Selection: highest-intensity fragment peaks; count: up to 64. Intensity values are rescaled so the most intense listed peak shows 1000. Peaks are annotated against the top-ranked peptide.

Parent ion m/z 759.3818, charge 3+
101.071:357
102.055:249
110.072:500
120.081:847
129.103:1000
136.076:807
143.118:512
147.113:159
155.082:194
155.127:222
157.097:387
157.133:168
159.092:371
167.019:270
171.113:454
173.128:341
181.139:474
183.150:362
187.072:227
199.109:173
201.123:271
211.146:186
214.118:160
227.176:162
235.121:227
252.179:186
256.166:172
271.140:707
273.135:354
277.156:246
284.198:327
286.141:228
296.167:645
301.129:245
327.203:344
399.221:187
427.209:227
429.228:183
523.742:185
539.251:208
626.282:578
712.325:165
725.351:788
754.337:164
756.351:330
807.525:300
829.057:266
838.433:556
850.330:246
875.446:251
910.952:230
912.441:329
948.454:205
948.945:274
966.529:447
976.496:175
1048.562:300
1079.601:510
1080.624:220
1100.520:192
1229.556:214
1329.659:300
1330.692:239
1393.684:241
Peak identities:
181.139	y1
296.167	y2
539.251	y5
626.282	y6
725.351	y7
838.433	y8
1048.562	y10
157.097	b2
271.140	b3
129.103	a2
427.209	internal-AAFH
110.072	immonium H
120.081	immonium F
159.092	immonium W
Best hit: GVNWAAFHPTM[+15.9949]PLIVSGADDR[+6.0201]
Confidence: 98%
Chemical formula: C95[13C]6H152N28O30S
Theoretical neutral mass: 2275.1151 Da
Mass error: +3.7 ppm
Backbone bonds with an ion: 9 of 20
Source protein: Coatomer subunit alpha (COPA, P53621)
Taxon: Homo sapiens

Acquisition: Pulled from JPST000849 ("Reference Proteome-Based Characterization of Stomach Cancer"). The specimen is from Homo sapiens. Experimental condition: strain: SNU-1; material: cells; health: stomach cancer; fraction: fraction 7. Proteins were subjected to digestion with trypsin. Spectra were recorded on Q Exactive using HCD fragmentation.